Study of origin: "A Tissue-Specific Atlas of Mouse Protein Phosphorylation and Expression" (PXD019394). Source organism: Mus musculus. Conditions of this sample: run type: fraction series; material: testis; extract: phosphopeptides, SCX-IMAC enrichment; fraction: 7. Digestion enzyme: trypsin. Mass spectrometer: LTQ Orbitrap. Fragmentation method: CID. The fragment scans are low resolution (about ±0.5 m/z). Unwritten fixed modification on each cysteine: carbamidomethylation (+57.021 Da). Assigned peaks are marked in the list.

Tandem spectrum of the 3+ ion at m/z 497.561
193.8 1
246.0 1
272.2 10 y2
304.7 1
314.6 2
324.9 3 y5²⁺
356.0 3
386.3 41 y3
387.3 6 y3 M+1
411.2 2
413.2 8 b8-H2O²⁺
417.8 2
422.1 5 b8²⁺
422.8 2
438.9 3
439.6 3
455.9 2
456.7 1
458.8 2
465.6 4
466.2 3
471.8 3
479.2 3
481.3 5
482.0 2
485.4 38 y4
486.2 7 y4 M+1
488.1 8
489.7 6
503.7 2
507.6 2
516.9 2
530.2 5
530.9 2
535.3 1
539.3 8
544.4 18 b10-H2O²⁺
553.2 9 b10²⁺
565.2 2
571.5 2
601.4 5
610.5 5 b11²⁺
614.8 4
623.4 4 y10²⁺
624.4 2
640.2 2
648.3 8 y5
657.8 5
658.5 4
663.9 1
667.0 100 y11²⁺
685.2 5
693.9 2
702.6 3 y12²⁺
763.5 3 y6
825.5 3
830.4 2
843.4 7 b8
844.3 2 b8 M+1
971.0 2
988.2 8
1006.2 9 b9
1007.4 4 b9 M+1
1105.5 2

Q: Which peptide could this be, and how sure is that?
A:
  SASVHDMDYVNPR [0.99]

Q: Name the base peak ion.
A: The peak at m/z 667.0 is y11²⁺: the last 11 residues (SVHDMDYVNPR), charge 2+.

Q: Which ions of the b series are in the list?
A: b8, b9, b10 and b11.